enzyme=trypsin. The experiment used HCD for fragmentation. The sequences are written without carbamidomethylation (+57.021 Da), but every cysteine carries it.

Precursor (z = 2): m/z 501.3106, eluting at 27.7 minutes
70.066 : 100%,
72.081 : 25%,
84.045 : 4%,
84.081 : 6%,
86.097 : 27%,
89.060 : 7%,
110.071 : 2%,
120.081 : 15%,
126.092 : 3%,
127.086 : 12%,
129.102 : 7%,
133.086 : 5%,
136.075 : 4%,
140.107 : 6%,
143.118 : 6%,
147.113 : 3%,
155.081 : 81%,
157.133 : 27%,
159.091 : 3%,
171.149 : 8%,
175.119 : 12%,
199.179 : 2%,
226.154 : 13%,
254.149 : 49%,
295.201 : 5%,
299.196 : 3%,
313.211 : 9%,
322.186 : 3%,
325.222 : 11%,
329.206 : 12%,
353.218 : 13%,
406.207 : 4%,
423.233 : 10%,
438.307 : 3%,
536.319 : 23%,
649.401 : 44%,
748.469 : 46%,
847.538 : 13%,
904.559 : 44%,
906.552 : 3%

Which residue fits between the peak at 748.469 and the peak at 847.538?
The spacing of 99.069 matches valine (V), whose residue mass is 99.068.

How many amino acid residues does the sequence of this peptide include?
Length: 9 residues.

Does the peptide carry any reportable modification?
No.

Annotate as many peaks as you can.
70.066 → imm(P)
72.081 → imm(V)
86.097 → imm(L/I)
120.081 → imm(F)
127.086 → a2+
155.081 → b2+
175.119 → y1+
226.154 → a3+
254.149 → b3+
322.186 → y2+
325.222 → a4+
353.218 → b4+
406.207 → y3-NH3+
423.233 → y3+
536.319 → y4+
649.401 → y5+
748.469 → y6+
847.538 → y7+
904.559 → y8+

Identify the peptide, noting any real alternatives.
1. PGVVLLTFR, 99%

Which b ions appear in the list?
b2, b3 and b4.

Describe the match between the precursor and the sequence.
The mass error is -0.3 ppm, as the calculated m/z is 501.3108.

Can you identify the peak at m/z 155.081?
It is b2+ at m/z 155.081: the first 2 residues (PG), charge 1+.

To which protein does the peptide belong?
C-C motif chemokine 22 (CCL22, O00626), residues 63 to 71.